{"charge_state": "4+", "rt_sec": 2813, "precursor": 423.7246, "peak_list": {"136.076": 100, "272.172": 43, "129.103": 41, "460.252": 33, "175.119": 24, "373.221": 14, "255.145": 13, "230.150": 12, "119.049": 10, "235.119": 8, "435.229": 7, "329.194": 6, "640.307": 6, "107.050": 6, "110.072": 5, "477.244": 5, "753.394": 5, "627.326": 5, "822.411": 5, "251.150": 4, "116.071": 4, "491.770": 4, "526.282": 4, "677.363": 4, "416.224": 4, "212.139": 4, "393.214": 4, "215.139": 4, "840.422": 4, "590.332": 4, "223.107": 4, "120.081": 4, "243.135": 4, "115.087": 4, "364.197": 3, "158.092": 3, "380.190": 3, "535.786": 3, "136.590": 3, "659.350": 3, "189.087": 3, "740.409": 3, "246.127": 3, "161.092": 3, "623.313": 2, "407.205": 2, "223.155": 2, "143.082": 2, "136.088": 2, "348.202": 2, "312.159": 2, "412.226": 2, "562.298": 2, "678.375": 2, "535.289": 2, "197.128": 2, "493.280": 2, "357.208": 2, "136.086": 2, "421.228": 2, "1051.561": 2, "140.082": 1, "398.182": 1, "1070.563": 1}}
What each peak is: Imm-Y at 136.076, y2 at 272.172, y4 at 460.252, y1 at 175.119, y3 at 373.221, y2-17 at 255.145, b2 at 230.150, int. PH at 235.119, b7(2+) at 435.229, Imm-H at 110.072, int. PHIE at 477.244, b5 at 627.326, int. HI at 251.150, b8(2+) at 491.770, b9-18(2+) at 526.282, int. PHIELS at 677.363, b2-18 at 212.139, b3 at 393.214, int. IE-28 at 215.139, int. PHIEL at 590.332, int. IE at 243.135, y1-17 at 158.092, int. HIE at 380.190, y2(2+) at 136.590, int. ST at 189.087, b6 at 740.409, int. ST-28 at 161.092, y5 at 623.313, int. HI-28 at 223.155, int. PHI at 348.202, y5(2+) at 312.159, b9(2+) at 535.289, int. HIEL at 493.280, b9-18 at 1051.561, int. YPH at 398.182
Top hit: TKYPHIELSYSTPR
Est. probability: 98%
Next best: none found
Mods: none
Chemical formula: C77H118N20O23
Mass error: +0.8 ppm
Matched intensity: 72%
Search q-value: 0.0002
Protein: Thiamine biosynthesis protein ThiH (thiH, Q186R5)
Residues the ladder does not order: T1-K2, P4-H5

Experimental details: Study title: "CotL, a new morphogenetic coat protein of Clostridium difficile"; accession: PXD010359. organism=Clostridioides difficile 630. The sample: strain: 630; material: spores; extract: total spore proteins, urea 8 M. Enzyme: trypsin. The spectra come from Q Exactive HF, and fragmentation was by HCD.